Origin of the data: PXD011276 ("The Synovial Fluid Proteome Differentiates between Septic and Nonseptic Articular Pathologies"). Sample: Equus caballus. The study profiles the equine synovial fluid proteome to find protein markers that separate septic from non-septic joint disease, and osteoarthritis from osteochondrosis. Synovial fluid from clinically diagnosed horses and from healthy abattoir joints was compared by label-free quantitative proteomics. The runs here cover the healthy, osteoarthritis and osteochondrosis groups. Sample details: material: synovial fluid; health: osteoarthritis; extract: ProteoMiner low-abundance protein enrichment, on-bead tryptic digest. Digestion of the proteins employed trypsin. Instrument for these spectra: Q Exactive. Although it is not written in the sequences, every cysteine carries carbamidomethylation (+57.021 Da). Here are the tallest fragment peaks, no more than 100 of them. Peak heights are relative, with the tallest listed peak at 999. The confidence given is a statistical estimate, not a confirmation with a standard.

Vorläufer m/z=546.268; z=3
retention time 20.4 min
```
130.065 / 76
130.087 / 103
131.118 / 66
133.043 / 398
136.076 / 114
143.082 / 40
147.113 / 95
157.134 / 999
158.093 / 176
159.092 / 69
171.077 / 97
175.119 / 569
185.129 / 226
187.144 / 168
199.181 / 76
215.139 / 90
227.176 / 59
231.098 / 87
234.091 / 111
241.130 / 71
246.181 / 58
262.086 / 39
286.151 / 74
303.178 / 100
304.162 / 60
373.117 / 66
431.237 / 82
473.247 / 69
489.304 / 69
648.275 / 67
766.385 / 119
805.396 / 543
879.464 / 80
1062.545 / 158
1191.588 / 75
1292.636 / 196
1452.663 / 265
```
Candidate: ALCTETRPYNQGAR, 0.99
Monoisotopic mass: 1635.7787 Da
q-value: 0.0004
Organism: Equus caballus
Neutral mass: 1635.782 Da
Residues the ladder does not order: A1-L2, T6-R7, P8-N10, G12-A13
Assigned peaks: immonium C(cam) (133.04), immonium Y (136.08), a2 (157.13), y1-NH3 (158.09), y1 (175.12), b2 (185.13), int(TE) (231.10), int(CT-CO) (234.09), int(CT) (262.09), y3-NH3 (286.15), y3 (303.18), y4 (431.24), y7 (805.40), y9 (1062.55), y10 (1191.59), y11 (1292.64), y12 (1452.66)